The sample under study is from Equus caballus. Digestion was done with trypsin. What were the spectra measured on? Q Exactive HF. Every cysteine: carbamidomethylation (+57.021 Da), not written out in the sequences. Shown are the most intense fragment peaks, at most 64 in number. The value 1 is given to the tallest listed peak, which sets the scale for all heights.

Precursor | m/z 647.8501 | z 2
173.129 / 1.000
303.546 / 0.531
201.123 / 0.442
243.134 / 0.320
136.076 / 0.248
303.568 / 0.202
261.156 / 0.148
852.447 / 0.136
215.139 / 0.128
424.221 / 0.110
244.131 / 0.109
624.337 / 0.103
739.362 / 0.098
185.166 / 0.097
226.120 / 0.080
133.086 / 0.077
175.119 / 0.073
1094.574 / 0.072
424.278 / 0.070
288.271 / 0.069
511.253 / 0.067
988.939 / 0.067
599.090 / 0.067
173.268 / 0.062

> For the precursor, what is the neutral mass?
1293.686 Da, from (m/z − 1.00728) × 2.

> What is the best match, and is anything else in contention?
1. SLLELDLSYNK [99%]

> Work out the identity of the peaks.
imm Y (136.076), a2 (173.129), b2 (201.123), int(LE-28) (215.139), int(LE) (243.134), y2-17 (244.131), y2 (261.156), y3 (424.221), y4 (511.253), y5 (624.337), y6 (739.362), y7 (852.447), y9 (1094.574)

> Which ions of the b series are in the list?
b2.

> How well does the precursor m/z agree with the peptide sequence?
+3.1 ppm, based on a calculated m/z of 647.8481.

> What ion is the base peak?
The signal at m/z 173.129 is annotated a2: the first 2 residues (SL), charge 1+, minus CO.

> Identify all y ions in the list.
y2, y3, y4, y5, y6, y7 and y9.